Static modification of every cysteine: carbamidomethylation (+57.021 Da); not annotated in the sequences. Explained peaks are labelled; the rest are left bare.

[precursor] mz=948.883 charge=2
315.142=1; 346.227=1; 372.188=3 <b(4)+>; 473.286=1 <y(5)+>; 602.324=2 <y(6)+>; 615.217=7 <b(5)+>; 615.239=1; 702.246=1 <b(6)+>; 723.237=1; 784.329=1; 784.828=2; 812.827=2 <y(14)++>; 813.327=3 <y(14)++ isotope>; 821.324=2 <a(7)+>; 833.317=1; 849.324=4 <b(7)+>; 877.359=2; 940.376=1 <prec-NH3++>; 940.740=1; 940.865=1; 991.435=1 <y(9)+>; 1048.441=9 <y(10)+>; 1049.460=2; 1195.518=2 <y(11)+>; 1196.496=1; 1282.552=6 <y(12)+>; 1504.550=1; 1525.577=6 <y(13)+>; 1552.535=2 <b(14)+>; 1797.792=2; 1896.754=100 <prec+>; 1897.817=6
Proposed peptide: SGQVY[Phospho]SFGCNDEGALGR, probability 0.99
Bond coverage: 9 of 16 | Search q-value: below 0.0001 | Protein: Regulator of chromosome condensation (RCC1, P18754) | Position in protein: 85-101 | Stretches of unproven order: S1-Q3, C9-D11, G13-A14, L15-R17

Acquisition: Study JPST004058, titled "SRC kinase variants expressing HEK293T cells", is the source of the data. Sample: Homo sapiens. Protein cleavage by trypsin.